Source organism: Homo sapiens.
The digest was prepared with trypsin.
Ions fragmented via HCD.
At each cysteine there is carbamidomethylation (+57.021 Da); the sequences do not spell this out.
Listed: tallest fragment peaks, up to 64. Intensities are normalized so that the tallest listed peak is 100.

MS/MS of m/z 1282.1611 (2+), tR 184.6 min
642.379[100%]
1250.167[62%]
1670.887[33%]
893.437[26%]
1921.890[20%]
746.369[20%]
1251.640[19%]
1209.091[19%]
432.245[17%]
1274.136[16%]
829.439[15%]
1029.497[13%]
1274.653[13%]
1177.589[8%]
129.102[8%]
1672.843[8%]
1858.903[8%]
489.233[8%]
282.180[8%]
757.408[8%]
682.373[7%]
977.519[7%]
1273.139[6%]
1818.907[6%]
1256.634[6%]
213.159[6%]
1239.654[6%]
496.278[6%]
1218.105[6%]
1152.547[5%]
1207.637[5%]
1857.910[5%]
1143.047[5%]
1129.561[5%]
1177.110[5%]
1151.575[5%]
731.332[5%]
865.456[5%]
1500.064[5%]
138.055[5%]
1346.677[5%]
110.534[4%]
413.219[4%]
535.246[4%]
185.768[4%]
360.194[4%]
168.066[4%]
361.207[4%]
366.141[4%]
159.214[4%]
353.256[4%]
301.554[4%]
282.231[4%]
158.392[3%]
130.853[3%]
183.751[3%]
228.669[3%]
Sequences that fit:
- VLM[Oxidation]EKEFPGFLENQKDPLAVDK | 99%
Mods: oxidation on M3
Monoisotopic mass: 2562.3040 Da
Mass error: +1.4 ppm
Explained intensity: 53%
Backbone bonds with an ion: 12 of 21
Source protein: Protein S100-A10 (S100A10, P60903)
Species: Homo sapiens
Fragment annotation:
m/z 129.10: y1-H2O
m/z 213.16: b2
m/z 282.18: int. PLA
m/z 360.19: b3
m/z 361.21: y3
m/z 432.25: y4
m/z 489.23: b4
m/z 496.28: int. PLAVD
m/z 642.38: y6
m/z 682.37: b6-CH4SO
m/z 746.37: b6
m/z 757.41: y7
m/z 829.44: b7-CH4SO
m/z 893.44: b7
m/z 1029.50: b9-H2O
m/z 1151.58: b20²⁺
m/z 1209.09: b21²⁺
m/z 1256.63: y11
m/z 1273.14: precursor-H2O²⁺
m/z 1670.89: y15